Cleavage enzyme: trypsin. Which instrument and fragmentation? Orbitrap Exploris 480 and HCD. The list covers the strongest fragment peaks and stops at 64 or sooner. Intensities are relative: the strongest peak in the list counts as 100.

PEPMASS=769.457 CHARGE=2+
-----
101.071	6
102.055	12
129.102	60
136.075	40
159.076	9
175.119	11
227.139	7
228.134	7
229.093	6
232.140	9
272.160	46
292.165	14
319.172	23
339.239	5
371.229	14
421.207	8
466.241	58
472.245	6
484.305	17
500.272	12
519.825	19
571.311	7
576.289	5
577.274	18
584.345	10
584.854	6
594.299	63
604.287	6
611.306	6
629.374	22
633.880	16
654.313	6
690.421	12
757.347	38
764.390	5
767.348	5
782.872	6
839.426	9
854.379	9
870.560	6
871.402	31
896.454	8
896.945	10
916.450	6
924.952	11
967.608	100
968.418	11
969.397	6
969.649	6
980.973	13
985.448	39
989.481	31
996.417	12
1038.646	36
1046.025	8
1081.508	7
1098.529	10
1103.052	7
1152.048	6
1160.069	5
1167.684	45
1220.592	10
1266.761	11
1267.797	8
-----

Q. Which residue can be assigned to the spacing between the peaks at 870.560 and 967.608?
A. They sit 97.048 apart, and that matches proline (P) (residue mass 97.053).

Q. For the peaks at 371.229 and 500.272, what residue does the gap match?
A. With a residue mass of 129.043, glutamate (E) matches the gap of 129.043.

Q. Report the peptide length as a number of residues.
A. Length: 15 residues.

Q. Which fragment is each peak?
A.
175.12: y1+ +R
629.37: y6+
870.56: y8+ +LK
967.61: y9+ +P
484.31: y9++
1038.65: y10+ +A
519.83: y10++
1167.68: y11+ +E
584.35: y11++
1266.76: y12+ +V
633.88: y12++
690.42: y13++ +L
159.08: b2+ +SA
272.16: b3+ +L
371.23: b4+ +V
500.27: b5+ +E
571.31: b6+ +A
339.24: internal PLK
101.07: imm. Q
102.06: imm. E

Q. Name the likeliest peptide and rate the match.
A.
  SALVEAPLKGGQLVR, very strong
Probably mixed in: YKESQKDNGGIKESLNGELNNYQFSGR/4 at m/z 769.63, with y2+ 232.14, b2+ 292.17, y3+ 319.17, b3+ 421.21, y4+ 466.24, y5+ 594.30, b6+ 764.39, y7+ 871.40, y8+ 985.45, y9+ 1098.53, b11+ 1220.59